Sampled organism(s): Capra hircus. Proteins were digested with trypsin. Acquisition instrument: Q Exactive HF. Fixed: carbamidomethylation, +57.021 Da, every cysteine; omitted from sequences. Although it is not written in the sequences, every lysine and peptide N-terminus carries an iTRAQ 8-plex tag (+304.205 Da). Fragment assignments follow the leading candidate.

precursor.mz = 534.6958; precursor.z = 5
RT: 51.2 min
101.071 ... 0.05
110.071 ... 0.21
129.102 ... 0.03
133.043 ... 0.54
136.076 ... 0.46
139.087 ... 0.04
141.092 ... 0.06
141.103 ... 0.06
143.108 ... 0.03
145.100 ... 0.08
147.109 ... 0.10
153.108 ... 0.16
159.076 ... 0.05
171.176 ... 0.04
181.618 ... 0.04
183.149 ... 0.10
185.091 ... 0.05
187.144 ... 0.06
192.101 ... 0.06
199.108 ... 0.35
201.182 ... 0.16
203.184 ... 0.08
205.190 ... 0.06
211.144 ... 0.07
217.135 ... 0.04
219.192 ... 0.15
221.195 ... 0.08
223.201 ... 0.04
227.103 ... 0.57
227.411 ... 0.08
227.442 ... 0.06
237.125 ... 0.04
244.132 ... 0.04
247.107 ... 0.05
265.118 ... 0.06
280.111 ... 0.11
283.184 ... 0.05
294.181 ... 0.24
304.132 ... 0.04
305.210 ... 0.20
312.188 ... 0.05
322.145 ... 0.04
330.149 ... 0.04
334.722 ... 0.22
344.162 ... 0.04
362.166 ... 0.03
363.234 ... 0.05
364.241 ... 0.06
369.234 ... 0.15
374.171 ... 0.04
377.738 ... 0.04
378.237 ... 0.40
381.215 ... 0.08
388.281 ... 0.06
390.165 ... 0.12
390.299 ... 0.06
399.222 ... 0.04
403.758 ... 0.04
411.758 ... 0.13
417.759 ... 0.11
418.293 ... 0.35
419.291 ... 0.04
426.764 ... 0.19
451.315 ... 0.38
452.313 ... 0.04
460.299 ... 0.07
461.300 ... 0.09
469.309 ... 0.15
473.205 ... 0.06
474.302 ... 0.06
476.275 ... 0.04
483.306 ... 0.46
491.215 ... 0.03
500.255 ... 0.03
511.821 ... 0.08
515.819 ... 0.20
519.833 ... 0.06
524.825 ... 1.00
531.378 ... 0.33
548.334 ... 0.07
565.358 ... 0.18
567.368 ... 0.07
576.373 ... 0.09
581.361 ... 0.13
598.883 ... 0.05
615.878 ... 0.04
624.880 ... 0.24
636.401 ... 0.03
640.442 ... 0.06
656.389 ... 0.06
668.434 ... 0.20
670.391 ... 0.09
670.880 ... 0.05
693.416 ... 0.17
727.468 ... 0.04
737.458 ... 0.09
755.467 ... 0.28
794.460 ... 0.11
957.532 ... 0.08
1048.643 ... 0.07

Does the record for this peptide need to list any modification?
None to report.

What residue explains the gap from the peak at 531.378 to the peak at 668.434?
The gap equals 137.056 and corresponds to histidine (H), which has a residue mass of 137.059.

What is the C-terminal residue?
Residue: lysine (K).

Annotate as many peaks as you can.
y1 +K (451.315), y2 +N (565.358), y2++ (283.184), y3 +A (636.401), y4 +G (693.416), y5 +T (794.460), y6 +Y (957.532), b1 +I (418.293), b2 +I (531.378), b3 +H (668.434), b3++ (334.722), b4 +S (755.467), b4++ (378.237), b5++ +P (426.764), b6++ +L (483.306), b9++ +TIC (670.391), y2-NH3 (548.334), b4-H2O (737.458), b4-H2O++ (369.234), b5-H2O++ (417.759), b6-H2O++ (474.302), b7-H2O (1048.643), b7-H2O++ (524.825), b8-H2O++ (581.361), a1 (390.299), a3 (640.442), internal TG (159.076), internal PL-CO (183.149), internal SP (185.091), internal PE-CO (199.108), internal PL (211.144), internal PE (227.103), internal YT-CO (237.125), internal YT-H2O (247.107), internal YT (265.118), internal PLT-H2O (294.181), internal PLT (312.188), internal FPE (374.171), internal PEY (390.165), internal SPLT (399.222), internal PEYT (491.215), H immonium (110.071), C(cam) immonium (133.043), Y immonium (136.076), intact tag (305.210)

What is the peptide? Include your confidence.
{"IIHSPLTICFPEYTGANK": 0.99}

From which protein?
Guanine nucleotide-binding protein G(i) subunit alpha-2 (GNAI2, A0A452E1P4), residues 281 to 298 (not unique: other genes encoding it, 3).

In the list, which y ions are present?
y1, y2, y3, y4, y5 and y6.

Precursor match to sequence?
From the calculated m/z, 534.6974, an error of -3.1 ppm follows.

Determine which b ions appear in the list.
b1, b2, b3, b4, b5, b6 and b9.